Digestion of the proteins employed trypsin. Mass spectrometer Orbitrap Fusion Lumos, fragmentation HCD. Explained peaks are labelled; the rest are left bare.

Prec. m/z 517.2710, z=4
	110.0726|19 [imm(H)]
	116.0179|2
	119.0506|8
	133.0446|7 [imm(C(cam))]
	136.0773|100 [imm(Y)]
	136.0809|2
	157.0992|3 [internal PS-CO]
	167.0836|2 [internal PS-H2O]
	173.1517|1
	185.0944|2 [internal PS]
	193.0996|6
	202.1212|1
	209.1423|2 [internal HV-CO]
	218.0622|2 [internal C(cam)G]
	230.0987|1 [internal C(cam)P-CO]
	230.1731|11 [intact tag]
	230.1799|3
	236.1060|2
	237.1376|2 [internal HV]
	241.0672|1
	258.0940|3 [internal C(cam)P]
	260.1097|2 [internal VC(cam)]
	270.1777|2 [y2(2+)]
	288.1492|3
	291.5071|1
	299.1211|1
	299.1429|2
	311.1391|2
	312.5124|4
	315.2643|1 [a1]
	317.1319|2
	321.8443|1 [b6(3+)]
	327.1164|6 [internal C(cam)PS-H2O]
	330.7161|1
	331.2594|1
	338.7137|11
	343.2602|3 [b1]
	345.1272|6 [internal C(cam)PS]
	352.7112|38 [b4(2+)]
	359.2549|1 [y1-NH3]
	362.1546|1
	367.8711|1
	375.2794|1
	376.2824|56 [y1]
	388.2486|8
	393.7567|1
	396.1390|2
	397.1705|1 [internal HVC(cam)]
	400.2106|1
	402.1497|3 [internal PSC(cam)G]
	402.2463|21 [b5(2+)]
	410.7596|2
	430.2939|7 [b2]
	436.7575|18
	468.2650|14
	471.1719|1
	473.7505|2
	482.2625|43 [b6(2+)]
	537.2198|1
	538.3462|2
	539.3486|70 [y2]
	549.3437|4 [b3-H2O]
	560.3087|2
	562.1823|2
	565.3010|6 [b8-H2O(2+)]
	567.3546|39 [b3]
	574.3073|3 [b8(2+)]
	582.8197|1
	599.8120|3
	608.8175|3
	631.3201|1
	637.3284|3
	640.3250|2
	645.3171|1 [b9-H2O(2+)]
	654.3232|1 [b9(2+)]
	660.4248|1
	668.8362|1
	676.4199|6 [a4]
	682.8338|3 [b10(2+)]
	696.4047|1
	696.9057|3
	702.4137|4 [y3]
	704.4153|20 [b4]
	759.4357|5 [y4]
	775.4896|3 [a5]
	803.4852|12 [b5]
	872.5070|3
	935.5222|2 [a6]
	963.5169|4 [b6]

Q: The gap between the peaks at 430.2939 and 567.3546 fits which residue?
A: With a residue mass of 137.0589, histidine (H) matches the gap of 137.0607.

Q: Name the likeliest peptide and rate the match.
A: (tmt)-LSHHVC(cam)PSC(cam)GYYK(tmt)
Probability correct: 99%

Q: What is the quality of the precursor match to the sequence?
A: Expected m/z 517.2643; deviation +13.0 ppm.

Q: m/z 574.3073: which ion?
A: m/z 574.3073 is due to b8(2+), that is, the first 8 residues (LSHHVCPS), charge 2+.

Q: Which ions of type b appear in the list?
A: b1, b2, b3, b4, b5, b6, b8, b9 and b10.